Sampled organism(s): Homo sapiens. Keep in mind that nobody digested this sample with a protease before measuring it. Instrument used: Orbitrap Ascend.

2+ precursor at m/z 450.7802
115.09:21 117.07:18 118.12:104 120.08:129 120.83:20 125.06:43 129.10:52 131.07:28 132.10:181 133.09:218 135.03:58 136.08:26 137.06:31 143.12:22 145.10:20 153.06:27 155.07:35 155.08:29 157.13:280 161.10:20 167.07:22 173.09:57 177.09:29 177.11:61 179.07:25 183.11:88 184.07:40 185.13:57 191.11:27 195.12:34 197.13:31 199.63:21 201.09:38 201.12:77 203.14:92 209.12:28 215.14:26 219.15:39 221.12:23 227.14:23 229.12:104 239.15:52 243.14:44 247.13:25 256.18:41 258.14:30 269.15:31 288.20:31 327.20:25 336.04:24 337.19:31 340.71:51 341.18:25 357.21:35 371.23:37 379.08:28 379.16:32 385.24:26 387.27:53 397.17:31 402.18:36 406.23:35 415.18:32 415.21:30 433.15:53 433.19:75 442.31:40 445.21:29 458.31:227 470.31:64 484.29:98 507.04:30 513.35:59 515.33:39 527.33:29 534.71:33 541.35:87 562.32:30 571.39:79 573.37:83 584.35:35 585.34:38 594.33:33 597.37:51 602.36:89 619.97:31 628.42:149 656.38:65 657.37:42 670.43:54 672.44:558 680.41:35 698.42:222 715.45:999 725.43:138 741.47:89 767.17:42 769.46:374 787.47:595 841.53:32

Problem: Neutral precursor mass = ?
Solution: 899.546 Da. Working: subtract the proton mass 1.00728 from the m/z, then multiply by 2.

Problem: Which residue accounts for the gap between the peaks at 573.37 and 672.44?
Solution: gap=99.07; residue=valine (V); residue mass=99.07

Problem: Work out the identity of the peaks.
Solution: 132.10 [y_1 +L]; 203.14 [y_2 +A]; 573.37 [y_5 +RIT]; 672.44 [y_6 +V]; 787.47 [y_7 +D]; 229.12 [b_2 +LD]; 484.29 [b_4 +VR]; 597.37 [b_5 +I]; 698.42 [b_6 +T]; 769.46 [b_7 +A]; 680.41 [b_6-H2O]; 340.71 [b_6-H2O 2+]; 201.12 [a_2]; 670.43 [a_6]; 741.47 [a_7]; 470.31 [VRIT internal]

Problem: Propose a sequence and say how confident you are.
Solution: LDVRITAL
Reliability: 0.99
Close rivals: none found
Looks chimeric with: ALSGLAVRL (2+), giving 185.13 [b_2]; 288.20 [y_2]; 387.27 [y_3]; 458.31 [y_4]; 571.39 [y_5]; 628.42 [y_6]; 715.45 [y_7]